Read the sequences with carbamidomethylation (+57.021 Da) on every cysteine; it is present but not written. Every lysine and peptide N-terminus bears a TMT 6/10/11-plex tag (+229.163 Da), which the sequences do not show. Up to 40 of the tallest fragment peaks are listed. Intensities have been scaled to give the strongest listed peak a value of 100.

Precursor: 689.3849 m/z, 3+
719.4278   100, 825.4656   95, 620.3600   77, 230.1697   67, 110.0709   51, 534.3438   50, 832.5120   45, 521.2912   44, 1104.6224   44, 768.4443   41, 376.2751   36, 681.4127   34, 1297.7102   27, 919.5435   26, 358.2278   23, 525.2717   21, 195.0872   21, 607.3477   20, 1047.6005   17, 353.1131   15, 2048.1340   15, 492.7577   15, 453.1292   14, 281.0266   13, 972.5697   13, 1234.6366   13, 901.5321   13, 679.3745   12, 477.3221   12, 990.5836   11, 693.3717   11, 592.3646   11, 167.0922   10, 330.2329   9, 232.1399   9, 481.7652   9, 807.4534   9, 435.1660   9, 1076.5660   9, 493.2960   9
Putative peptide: QYVVISAGGHGSFGTK (99%)
Chemical formula: C88[13C]8H150N22[15N]2O26 | Calculated monoisotopic mass: 2065.1362 Da | Cleavages seen: 15 of 15 | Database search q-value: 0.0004 | Neutral mass: 2065.133 Da | Residues whose order the peaks leave open: none
Annotated peaks: 376.28 = y1, 477.32 = y2, 534.34 = y3, 681.41 = y4, 768.44 = y5, 825.47 = y6, 481.77 = y7^2, 1076.57 = y9, 1234.64 = y11, 358.23 = b1, 521.29 = b2, 620.36 = b3, 719.43 = b4, 832.51 = b5, 919.54 = b6, 990.58 = b7, 1047.60 = b8, 1104.62 = b9, 693.37 = b12^2, 807.45 = y6-18, 901.53 = b6-18, 972.57 = b7-18, 330.23 = a1, 493.30 = a2, 592.36 = a3, 167.09 = int GH-28, 195.09 = int GH, 110.07 = imm. H, 230.17 = cleaved tag

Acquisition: Protein digestion was performed with trypsin. Acquisition was done on Orbitrap Fusion Lumos.